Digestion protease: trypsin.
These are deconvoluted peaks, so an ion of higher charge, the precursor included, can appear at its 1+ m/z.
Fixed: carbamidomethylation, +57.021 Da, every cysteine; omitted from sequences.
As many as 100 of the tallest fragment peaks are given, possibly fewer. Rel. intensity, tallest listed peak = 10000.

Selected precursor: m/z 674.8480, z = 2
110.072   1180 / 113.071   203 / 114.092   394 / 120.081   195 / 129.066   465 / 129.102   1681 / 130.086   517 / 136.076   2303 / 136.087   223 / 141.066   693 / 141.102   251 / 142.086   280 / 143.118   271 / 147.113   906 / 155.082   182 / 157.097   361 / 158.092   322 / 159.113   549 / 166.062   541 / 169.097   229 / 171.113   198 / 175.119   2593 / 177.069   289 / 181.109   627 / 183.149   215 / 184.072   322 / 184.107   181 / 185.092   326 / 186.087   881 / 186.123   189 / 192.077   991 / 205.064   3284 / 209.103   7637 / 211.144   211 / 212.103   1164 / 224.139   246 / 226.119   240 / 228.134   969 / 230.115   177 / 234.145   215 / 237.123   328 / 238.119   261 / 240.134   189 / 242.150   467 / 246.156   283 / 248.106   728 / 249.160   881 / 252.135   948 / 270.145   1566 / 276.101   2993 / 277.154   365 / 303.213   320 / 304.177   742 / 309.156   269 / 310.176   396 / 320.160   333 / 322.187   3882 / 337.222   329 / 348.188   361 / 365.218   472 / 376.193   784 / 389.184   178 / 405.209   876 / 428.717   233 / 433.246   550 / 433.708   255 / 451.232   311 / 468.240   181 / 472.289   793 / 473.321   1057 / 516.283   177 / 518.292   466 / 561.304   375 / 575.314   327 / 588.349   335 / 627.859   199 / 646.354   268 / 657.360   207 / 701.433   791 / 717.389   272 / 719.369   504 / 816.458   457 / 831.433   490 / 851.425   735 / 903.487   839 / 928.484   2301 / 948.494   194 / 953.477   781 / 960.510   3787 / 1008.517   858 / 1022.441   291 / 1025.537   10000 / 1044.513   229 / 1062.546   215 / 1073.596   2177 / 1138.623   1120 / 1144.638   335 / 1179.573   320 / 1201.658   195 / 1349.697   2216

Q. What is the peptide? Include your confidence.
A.
* M[+15.9949]GALGSDIDAVKR (confidence 99%)

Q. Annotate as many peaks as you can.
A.
141.07: b2-CH4SO
158.09: y1-NH3
175.12: y1
177.07: a2
205.06: b2
212.10: b3-CH4SO
242.15: internal GAL
248.11: a3
276.10: b3
303.21: y2
389.18: b4
473.32: y4
588.35: y5
701.43: y6
816.46: y7
903.49: y8
960.51: y9
1073.60: y10
1144.64: y11
1201.66: y12

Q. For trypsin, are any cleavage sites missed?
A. 1 (after K12).